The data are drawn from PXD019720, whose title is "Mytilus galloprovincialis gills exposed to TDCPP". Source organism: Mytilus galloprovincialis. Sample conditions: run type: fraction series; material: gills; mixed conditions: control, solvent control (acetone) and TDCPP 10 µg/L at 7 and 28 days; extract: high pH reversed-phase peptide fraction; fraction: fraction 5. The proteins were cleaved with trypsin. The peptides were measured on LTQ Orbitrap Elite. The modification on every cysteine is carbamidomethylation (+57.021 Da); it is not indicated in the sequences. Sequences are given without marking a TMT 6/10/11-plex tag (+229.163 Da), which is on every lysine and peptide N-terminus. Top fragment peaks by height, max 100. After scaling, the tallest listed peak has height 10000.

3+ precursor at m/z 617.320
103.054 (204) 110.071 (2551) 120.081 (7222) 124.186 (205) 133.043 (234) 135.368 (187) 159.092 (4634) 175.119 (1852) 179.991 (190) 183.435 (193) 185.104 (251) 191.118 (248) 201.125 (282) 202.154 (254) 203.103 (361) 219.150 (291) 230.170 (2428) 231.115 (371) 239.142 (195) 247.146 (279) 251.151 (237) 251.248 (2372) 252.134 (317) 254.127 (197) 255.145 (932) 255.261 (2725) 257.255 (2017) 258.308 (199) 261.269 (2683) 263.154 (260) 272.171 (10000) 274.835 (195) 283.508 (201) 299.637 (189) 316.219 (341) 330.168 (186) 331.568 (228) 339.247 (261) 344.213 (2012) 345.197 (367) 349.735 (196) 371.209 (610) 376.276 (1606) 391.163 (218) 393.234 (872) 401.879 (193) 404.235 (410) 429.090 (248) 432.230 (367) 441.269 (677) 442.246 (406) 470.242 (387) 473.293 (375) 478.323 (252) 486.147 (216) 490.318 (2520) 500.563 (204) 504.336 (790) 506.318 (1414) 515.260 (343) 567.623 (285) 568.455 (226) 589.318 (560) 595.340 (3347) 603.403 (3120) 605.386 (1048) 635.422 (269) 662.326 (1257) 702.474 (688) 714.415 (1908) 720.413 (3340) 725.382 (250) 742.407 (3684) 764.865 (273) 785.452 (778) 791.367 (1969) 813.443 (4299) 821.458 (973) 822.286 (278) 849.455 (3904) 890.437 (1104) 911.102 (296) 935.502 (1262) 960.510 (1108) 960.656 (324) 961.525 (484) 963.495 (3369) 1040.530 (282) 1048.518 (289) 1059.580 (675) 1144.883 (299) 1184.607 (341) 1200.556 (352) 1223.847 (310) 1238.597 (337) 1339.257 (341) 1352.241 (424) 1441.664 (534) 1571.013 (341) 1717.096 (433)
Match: NPPGFAFVEFQDPR (firm)
PTMs: only the fixed ones
Elemental formula: C84[13C]4H125N20[15N]O23
Calculated mass: 1848.9362 Da
Cleavages seen: 11 of 13
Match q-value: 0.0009
Observed mass: 1848.938 Da
Residues the ladder does not order: P3-G4, Q11-D12
Labelled peaks: 120.081: imm(F); 175.119: y_1; 230.170: cleaved tag; 252.134: int PPG; 255.145: y_2-NH3; 272.171: y_2; 316.219: a_1; 344.213: b_1; 391.163: int FQD; 441.269: b_2; 470.242: int PPGFA; 515.260: y_4; 595.340: b_4; 662.326: y_5; 714.415: a_5; 725.382: b_5-NH3; 742.407: b_5; 785.452: a_6; 791.367: y_6; 813.443: b_6; 890.437: y_7; 960.510: b_7; 1059.580: b_8
Another precursor seems to contribute: YIVDENWVINK [z=3] - 376.276: y_1; 490.318: y_2; 506.318: b_2; 603.403: y_3; 605.386: b_3; 702.474: y_4; 720.413: b_4; 849.455: b_5; 963.495: b_6